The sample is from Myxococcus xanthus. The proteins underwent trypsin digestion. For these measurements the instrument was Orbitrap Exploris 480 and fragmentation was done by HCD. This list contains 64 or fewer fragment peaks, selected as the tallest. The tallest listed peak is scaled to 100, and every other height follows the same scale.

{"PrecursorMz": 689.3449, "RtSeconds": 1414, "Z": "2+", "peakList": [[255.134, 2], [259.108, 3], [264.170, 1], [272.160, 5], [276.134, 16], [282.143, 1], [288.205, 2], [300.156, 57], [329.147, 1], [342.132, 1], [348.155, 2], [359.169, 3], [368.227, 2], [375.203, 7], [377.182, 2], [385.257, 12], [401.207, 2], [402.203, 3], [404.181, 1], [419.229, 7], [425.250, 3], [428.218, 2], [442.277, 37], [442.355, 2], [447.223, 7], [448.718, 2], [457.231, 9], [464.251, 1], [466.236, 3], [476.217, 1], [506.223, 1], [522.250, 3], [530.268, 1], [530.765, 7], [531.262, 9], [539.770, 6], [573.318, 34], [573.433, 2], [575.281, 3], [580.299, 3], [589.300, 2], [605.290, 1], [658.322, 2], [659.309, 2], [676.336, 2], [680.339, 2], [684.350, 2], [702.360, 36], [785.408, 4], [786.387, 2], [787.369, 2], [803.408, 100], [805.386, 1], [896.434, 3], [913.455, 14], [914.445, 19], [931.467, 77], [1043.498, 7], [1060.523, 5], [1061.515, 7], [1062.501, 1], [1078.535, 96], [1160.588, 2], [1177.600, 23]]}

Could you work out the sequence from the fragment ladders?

Precursor neutral mass is 1376.675 Da (m/z 689.3449, charge state 2+).

The y series is read from the C-terminus and starts from water plus a proton (19.018):
y2 288.205: +269.187 = a gap consistent with L/I + R
y3 385.257: +97.052 = P
y4 442.277: +57.020 = G
y5 573.318: +131.041 = M
y6 702.360: +129.042 = E
y7 803.408: +101.048 = T
y8 931.467: +128.059 = Q
y9 1078.535: +147.068 = F
y10 1177.600: +99.065 = V
Spacing between the final y ion and MH+: 200.08 = a gap consistent with A + E

We read the b series from the N-terminus, starting from a proton (1.007):
b? 300.156: +299.149 = a gap consistent with L/I + W
b? 447.223: +147.067 = F
b? 575.281: +128.058 = Q
b? 676.336: +101.055 = T

Putting the steps together: [200.08 Da]VFQTEMGP[269.187 Da]. This is not a full sequence.

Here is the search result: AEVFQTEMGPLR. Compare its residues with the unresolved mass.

The gap of 200.08 is AE, calculated 200.080.
The gap of 269.187 is LR, calculated 269.185.
Its calculated mass is 1376.676 Da, and the precursor gives 1376.675.

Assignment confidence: very high
Identified fragments:
mz,ion
272.160,a3
276.134,internal FQ
282.143,b3-H2O
288.205,y2
300.156,b3
359.169,internal FQT-H2O
368.227,y3-NH3
375.203,internal VFQ
377.182,internal FQT
385.257,y3
402.203,y7^2
419.229,a4
425.250,y4-NH3
442.277,y4
447.223,b4
457.231,y8-H2O^2
466.236,y8^2
506.223,internal FQTE
530.765,y9-H2O^2
531.262,y9-NH3^2
539.770,y9^2
573.318,y5
575.281,b5
580.299,y10-H2O^2
589.300,y10^2
658.322,b6-H2O
659.309,b6-NH3
676.336,b6
680.339,parent-H2O^2
684.350,y6-H2O
702.360,y6
785.408,y7-H2O
786.387,y7-NH3
787.369,b7-H2O
803.408,y7
913.455,y8-H2O
914.445,y8-NH3
931.467,y8
1060.523,y9-H2O
1061.515,y9-NH3
1078.535,y9
1160.588,y10-NH3
1177.600,y10